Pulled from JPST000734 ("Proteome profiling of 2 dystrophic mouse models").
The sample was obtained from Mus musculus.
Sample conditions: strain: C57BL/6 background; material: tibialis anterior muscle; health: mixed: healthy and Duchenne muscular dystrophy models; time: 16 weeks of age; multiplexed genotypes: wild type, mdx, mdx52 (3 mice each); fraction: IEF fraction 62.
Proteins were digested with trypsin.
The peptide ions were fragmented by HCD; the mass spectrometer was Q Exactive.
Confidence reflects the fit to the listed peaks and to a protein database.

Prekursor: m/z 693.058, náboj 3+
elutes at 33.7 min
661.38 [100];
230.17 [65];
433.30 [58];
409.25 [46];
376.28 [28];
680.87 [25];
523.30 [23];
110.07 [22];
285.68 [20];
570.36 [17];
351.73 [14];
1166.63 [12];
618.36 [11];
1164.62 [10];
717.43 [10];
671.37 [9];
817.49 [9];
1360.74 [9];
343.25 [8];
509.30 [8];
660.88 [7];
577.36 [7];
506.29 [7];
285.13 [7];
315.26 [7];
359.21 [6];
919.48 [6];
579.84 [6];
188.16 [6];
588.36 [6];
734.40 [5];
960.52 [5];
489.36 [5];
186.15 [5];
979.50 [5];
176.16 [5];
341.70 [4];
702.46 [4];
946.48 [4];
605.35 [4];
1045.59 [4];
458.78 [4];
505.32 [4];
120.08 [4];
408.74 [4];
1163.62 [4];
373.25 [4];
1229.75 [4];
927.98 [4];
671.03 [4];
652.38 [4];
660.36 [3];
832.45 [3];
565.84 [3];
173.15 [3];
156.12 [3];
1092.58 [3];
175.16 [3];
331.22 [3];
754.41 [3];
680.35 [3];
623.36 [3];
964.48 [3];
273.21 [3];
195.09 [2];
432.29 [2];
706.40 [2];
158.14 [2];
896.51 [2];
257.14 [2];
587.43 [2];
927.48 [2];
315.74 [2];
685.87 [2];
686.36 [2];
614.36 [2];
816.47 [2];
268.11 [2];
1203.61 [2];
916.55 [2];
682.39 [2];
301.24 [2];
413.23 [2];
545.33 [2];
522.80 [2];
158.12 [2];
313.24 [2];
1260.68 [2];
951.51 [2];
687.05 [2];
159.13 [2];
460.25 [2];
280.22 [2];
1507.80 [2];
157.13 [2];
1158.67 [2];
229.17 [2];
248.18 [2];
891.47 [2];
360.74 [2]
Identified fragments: 376.28 y1 +K(tmt), 433.30 y2 +G, 570.36 y3 +H, 285.68 y3++, 717.43 y4 +F, 359.21 y4++, 832.45 y5 +D, 919.48 y6 +S, 460.25 y6++, 1260.68 y9 +VEL, 587.43 b1 +(tmt)-K(tmt), 702.46 b2 +D, 351.73 b2++, 817.49 b3 +D, 409.25 b3++, 916.55 b4 +V, 458.78 b4++, 1045.59 b5 +E, 523.30 b5++, 1158.67 b6 +L, 579.84 b6++, 623.36 b7++ +S, 1360.74 b8 +D, 680.87 b8++, 1507.80 b9 +F, 754.41 b9++, 614.36 b7-H2O++, 687.05 parent-H2O+++, 195.09 int. HG, 257.14 int. FH-CO, 285.13 int. FH, 110.07 imm H, 120.08 imm F, 230.17 tag ion
Candidate peptides:
- (tmt)-K(tmt)DDVELSDFHGK(tmt) (99%)
Modified residues: a TMT 6/10/11-plex tag on the N-terminus, a TMT 6/10/11-plex tag on K1 and a TMT 6/10/11-plex tag on K12
Calculated mass: 2076.1460 Da
Explained intensity: 54%
Cleavages seen: 11 of 11
Source protein: Pyruvate dehydrogenase phosphatase regulatory subunit, mitochondrial (Pdpr, Q7TSQ8)
Residues: 867-878
Taxon: Mus musculus